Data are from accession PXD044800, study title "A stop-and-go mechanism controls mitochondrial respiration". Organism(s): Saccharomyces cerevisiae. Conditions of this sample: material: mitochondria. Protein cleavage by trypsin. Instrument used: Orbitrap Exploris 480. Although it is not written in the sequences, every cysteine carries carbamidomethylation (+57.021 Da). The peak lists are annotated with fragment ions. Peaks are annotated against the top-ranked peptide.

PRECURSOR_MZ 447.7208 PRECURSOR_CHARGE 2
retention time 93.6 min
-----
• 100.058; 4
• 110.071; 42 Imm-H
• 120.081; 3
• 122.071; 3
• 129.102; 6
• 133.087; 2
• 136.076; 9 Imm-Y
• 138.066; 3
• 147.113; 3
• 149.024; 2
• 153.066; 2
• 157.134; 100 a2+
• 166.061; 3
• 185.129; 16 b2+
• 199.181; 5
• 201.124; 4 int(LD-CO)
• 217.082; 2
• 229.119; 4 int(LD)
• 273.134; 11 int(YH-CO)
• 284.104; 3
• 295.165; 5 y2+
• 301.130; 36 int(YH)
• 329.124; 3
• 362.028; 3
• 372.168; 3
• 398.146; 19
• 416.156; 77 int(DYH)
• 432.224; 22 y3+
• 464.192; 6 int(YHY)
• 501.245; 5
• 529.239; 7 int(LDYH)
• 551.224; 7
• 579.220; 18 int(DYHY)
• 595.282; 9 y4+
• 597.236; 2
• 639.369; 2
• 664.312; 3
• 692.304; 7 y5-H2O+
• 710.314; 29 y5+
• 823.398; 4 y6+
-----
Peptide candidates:
  ALDYHYL [0.99]
Chemical formula: C43H59N9O12; Theoretical neutral mass: 893.4283 Da; Cleavages seen: 5 of 6; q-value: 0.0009; Source protein: Cytochrome B translational activator CBS2 (CBS2, P14905); Protein positions: 383-389; Protein's organism: Saccharomyces cerevisiae; Neutral mass: 893.427 Da; Stretches of unproven order: Y6-L7